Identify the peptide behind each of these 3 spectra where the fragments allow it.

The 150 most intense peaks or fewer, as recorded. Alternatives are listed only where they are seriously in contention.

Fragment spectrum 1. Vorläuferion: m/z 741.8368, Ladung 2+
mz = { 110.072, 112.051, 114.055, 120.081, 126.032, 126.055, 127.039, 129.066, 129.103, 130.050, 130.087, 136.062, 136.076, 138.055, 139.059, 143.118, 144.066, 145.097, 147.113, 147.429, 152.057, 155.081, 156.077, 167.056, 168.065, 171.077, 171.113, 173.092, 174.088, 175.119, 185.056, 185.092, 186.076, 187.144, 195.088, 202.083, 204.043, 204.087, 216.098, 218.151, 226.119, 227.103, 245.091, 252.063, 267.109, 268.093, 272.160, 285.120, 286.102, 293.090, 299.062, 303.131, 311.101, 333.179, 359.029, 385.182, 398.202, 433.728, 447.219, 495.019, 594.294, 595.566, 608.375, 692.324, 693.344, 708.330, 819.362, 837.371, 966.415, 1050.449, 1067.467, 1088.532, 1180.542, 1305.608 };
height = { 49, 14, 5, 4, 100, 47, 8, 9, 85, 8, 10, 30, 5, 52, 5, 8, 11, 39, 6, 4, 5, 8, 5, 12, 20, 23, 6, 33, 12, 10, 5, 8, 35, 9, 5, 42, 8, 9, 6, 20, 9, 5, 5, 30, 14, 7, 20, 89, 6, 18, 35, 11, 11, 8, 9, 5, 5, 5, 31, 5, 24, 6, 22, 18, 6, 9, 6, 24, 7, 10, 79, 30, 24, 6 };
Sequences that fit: {"NSTITEENFNDAK": "99%"}
Mods: none | Formula: C61H95N17O26 | Mass error: -2.9 ppm | Share of listed intensity explained: 38%
Explained peaks: immonium F 120.081, y1-H2O 129.103, y1-NH3 130.087, y1 147.113, a2 174.088, b2-NH3 185.056, b2 202.083, y2 218.151, b3-H2O 285.120, b3-NH3 286.102, b3 303.131, y3 333.179, b4-H2O 398.202, y4 447.219, y5 594.294, y6 708.330, y7-H2O 819.362, y7 837.371, y8 966.415, y9-NH3 1050.449, y9 1067.467, y10 1180.542

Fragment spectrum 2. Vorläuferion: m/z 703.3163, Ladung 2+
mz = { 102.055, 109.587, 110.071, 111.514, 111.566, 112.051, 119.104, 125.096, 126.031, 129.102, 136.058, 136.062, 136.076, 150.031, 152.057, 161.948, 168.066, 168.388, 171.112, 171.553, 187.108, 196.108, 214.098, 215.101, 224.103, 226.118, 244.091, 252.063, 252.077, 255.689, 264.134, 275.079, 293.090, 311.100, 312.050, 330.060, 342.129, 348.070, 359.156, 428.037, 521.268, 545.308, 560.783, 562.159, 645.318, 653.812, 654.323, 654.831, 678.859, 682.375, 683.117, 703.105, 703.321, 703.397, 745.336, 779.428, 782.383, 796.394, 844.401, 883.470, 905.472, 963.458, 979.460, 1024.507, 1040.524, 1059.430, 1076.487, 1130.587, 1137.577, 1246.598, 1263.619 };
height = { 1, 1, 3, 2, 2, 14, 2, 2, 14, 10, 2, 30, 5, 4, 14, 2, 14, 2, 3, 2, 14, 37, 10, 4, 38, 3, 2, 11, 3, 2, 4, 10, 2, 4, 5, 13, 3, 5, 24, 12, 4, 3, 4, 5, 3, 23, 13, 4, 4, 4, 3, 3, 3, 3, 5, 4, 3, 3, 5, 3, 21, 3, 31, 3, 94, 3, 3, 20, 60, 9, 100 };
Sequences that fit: no reliable match

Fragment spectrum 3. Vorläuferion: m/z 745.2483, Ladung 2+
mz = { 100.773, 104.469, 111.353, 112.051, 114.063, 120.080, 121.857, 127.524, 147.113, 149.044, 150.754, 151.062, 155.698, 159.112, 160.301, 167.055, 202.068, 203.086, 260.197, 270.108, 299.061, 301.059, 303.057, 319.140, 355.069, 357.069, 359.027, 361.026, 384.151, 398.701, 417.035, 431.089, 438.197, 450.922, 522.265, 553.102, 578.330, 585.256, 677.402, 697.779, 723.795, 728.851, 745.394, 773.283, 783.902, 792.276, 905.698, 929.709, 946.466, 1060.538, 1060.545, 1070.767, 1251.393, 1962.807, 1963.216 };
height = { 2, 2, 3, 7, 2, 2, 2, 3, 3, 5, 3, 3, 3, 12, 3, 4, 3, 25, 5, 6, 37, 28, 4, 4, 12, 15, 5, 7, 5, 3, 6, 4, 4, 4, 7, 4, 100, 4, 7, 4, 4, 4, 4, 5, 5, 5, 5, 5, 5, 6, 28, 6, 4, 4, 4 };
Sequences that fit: none found

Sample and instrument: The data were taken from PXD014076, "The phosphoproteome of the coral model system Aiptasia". Sample: Exaiptasia diaphana. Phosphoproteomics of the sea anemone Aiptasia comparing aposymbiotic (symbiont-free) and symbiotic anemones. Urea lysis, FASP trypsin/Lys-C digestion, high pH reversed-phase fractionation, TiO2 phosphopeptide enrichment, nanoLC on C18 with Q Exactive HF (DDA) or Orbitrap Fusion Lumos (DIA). Cleaved with trypsin. The software merged each recognised isotope cluster into one peak at charge 1.